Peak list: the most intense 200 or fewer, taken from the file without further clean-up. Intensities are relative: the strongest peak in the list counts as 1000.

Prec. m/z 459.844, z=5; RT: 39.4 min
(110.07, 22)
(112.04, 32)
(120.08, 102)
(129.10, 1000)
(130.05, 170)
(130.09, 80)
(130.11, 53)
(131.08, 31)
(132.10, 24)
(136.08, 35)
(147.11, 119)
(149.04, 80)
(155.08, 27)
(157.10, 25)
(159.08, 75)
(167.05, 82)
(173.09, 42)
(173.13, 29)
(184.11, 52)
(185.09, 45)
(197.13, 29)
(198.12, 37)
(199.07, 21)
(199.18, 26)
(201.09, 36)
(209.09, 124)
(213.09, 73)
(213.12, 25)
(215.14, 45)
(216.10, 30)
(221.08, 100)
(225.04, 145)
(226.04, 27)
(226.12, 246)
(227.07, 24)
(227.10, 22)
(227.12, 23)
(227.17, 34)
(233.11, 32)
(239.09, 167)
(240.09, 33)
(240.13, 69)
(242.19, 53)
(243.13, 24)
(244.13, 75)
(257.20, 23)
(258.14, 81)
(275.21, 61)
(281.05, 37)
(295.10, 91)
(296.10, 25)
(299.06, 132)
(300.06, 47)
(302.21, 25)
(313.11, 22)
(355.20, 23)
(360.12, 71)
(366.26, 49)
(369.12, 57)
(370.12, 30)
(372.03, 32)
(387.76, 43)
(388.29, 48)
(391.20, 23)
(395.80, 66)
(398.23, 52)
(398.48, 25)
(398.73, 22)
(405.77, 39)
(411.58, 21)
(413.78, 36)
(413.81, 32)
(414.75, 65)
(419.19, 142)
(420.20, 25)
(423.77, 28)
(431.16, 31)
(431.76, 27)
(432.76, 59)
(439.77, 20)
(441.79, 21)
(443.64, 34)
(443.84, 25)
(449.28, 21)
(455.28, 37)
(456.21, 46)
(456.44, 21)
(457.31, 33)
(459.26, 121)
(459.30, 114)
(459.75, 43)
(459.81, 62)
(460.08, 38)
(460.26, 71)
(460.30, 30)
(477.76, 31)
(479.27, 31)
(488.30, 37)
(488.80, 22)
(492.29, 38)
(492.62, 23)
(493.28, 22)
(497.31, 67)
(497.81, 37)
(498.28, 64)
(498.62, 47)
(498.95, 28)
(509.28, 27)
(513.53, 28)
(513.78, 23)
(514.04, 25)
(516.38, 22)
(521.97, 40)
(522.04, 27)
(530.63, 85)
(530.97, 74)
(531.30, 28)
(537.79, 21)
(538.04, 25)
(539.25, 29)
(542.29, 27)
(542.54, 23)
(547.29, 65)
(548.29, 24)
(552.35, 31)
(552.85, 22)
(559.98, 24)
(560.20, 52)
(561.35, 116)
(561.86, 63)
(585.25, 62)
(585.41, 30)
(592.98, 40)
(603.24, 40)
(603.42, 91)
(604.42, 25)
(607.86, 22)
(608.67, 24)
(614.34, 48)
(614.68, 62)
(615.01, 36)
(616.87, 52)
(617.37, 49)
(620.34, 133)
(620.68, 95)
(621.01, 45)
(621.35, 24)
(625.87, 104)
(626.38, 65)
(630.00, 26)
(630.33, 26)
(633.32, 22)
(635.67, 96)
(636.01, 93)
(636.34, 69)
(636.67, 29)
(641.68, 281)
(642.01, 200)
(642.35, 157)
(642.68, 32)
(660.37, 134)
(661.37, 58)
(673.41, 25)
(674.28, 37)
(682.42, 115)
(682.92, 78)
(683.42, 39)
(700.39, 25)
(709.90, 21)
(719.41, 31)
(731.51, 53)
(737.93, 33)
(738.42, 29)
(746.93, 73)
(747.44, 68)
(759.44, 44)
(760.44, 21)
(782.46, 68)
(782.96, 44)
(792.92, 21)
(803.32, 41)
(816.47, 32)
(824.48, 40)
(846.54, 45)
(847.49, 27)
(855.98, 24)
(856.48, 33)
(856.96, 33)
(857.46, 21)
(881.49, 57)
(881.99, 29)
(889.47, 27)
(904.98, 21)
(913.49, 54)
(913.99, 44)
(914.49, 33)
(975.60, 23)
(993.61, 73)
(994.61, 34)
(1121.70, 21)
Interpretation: (ac)-SDKPDM(ox)AEIEKFDKSKLKK
Conf.: firm
Alternatives: none
Mods: acetylation on the N-terminus and oxidation on M6
Calculated mass: 2294.1828 Da
Cleavages seen: 17 of 18
Observed mass: 2294.184 Da
Order taken from the database: D2-K3
Fragment annotation: 120.08 immonium F, 129.10 y1-18, 130.05 b1, 130.09 y1-17, 130.11 y1-18 iso1, 147.11 y1, 227.07 b2-18, 227.10 b4-17^2+, 257.20 y2-18, 275.21 y2, 302.21 y5^2+, 360.12 internal PDM(ox), 366.26 y6^2+, 388.29 y3, 391.20 internal KFD, 423.77 y7^2+, 431.16 internal PDM(ox)A, 455.28 y11^3+, 456.21 internal DKPD, 456.44 p-17^5+, 457.31 internal KSKL, 459.26 internal DKSK, 488.30 y8-18^2+, 488.80 y8-18^2+ iso1, 497.31 y8^2+, 497.81 y8^2+ iso1, 516.38 y4, 521.97 y13^3+, 552.35 y9-18^2+, 552.85 y9-18^2+ iso1, 560.20 internal PDM(ox)AE, 561.35 y9^2+, 561.86 y9^2+ iso1, 585.25 b5, 585.41 y5-18, 603.42 y5, 604.42 y5 iso1, 616.87 y10-18^2+, 617.37 y10-18^2+ iso1, 625.87 y10^2+, 626.38 y10^2+ iso1, 641.68 y16^3+, 642.01 y16^3+ iso1, 642.35 y16^3+ iso2, 642.68 y16^3+ iso3, 673.41 y11-18^2+, 682.42 y11^2+, 682.92 y11^2+ iso1, 683.42 y11^2+ iso2, 731.51 y6, 737.93 y12-18^2+, 738.42 y12-17^2+, 746.93 y12^2+, 747.44 y12^2+ iso1, 782.46 y13^2+, 782.96 y13^2+ iso1, 803.32 b7, 846.54 y7, 855.98 y14^2+, 856.48 y14^2+ iso1, 881.49 y15-64^2+, 881.99 y15-64^2+ iso1, 913.49 y15^2+, 913.99 y15^2+ iso1, 914.49 y15^2+ iso2, 975.60 y8-18, 993.61 y8, 994.61 y8 iso1, 1121.70 y9

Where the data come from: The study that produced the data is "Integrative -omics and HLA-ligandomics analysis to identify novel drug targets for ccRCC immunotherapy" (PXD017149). Sample origin: Homo sapiens. Recorded for this sample: material: tumor tissue; clinical group: clear cell renal cell carcinoma; extract: HLA class II peptides (Tü39 and L243 immunoprecipitation). Undigested sample; no protease applied. The mass spectrometer used was LTQ Orbitrap, with HCD as the fragmentation method.